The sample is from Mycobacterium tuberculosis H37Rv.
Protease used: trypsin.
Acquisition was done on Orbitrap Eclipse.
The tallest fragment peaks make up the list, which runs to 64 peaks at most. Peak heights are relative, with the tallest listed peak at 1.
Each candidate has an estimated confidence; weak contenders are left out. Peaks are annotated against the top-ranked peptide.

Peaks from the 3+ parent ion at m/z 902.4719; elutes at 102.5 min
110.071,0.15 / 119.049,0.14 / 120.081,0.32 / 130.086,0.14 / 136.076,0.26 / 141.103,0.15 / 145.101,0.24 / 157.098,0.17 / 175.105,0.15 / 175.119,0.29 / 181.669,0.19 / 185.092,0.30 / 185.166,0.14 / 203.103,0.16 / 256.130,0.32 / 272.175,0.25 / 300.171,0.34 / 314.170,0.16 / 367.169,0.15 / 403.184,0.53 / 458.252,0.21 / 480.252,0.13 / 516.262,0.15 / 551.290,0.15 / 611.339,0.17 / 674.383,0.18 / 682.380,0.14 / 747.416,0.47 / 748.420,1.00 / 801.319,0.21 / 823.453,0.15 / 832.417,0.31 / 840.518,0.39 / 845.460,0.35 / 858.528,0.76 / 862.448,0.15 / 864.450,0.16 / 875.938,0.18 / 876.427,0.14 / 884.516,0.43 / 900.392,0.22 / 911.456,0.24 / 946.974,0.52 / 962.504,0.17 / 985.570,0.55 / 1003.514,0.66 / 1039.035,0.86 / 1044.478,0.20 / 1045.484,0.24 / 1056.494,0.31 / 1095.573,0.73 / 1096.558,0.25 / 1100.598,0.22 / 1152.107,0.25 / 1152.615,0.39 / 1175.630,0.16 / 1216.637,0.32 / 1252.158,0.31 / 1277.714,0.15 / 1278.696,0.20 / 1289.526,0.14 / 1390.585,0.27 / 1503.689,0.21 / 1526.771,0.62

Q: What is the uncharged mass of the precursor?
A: The value is 2704.394 Da, the product of (m/z − 1.00728) and 3.

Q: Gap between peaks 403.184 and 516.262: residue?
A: Gap: 113.078 | Match: leucine or isoleucine (L/I) | Residue mass: 113.084

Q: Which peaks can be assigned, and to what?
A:
y1 +R 175.119
y6 674.383
y9 +TPL 985.570
y10 +D 1100.598
y14 1526.771
y15++ +H 832.417
y16++ +S 875.938
y18++ +AA 946.974
y19++ +L 1003.514
y20++ +A 1039.035
y21++ +L 1095.573
y22++ +I 1152.107
y24++ +AE 1252.158
b2 +TT 203.103
b4 +AE 403.184
b5 +I 516.262
b9 884.516
b18++ 911.456
b2-H2O 185.092
b3-H2O 256.130
b6-H2O 611.339
b7-H2O 682.380
a2 175.105
internal AEI 314.170
imm. H 110.071
y22++ isotope 1152.615

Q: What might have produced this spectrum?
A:
1. TTAEILALAASHPDDVDTPLEVTAVR, probability 99%

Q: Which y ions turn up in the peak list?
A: y1, y6, y9, y10, y14, y15, y16, y18, y19, y20, y21, y22 and y24.

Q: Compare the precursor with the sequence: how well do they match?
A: The calculated value is m/z 902.4713, and the resulting error is +0.7 ppm.

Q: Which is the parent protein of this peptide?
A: Probable helicase HelZ (helZ, I6YCF3), residues 478 to 503.